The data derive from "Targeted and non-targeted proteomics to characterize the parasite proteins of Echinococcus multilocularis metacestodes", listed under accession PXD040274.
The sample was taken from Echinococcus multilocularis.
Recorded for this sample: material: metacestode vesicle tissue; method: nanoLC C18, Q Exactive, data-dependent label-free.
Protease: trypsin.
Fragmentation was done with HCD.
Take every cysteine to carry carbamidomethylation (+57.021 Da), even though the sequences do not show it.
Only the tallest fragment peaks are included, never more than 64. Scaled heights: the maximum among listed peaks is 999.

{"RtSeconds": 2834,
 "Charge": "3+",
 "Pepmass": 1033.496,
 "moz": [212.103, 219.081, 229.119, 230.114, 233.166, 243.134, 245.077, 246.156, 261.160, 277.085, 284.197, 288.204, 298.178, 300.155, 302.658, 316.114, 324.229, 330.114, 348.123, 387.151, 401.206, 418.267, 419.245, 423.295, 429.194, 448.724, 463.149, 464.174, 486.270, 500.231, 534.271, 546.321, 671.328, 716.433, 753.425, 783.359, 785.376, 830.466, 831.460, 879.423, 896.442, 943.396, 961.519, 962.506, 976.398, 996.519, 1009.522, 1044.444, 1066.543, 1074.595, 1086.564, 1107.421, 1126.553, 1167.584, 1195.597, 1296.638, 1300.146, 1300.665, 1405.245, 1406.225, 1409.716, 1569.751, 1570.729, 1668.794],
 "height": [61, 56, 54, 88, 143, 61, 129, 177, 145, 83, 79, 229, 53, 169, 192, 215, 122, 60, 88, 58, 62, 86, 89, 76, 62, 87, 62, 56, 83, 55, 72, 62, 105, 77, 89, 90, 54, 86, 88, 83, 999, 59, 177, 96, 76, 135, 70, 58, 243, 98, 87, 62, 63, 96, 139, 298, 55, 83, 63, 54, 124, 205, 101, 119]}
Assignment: AIDEAM[Oxidation]EAEMPLIVCITEGIPQHDMIR
Posterior probability: 95%
Theoretical neutral mass: 3097.4593 Da; Share of listed intensity explained: 62%; From protein: Succinate--CoA ligase [ADP/GDP-forming] subunit alpha, mitochondrial (EmuJ_001199000, A0A068XYV5); Residues: 107-133; Precursor neutral mass: 3097.466 Da
What each peak is: 896.442 [y(7)]; 1296.638 [y(11)]; 1066.543 [y(9)]; 288.204 [y(2)]; 316.114 [internal DEA]; 1569.751 [y(13)]; 300.155 [b(3)]; 1195.597 [y(10)]; 996.519 [y(17)(2+)]; 245.077 [internal DE]; 1409.716 [y(12)]; 324.229 [internal PLI]; 1668.794 [y(14)]; 671.328 [y(5)]; 419.245 [y(3)]; 348.123 [internal EAM[Oxidation]]; 448.724 [y(7)(2+)]; 879.423 [y(7)-NH3]; 277.085 [internal M[Oxidation]E]; 486.270 [internal LIVC]; 423.295 [internal PLIV]; 976.398 [b(9)]; 534.271 [y(4)]; 1009.522 [y(8)]; 1126.553 [y(19)(2+)]; 463.149 [internal DEAM[Oxidation]]; 1107.421 [b(10)]; 429.194 [b(4)]; 401.206 [a(4)]; 219.081 [internal AM[Oxidation]]; 500.231 [b(5)]; 785.376 [y(13)(2+)]; 229.119 [internal ID]
Likely co-fragmented peptide: FIINEQMKYPAASGELTQLMNGIQTAVK (3+, m/z 1032.54): 261.160 [b(2)]; 418.267 [y(4)]; 546.321 [y(5)]; 716.433 [y(7)]; 1074.595 [y(10)]; 1167.584 [b(9)]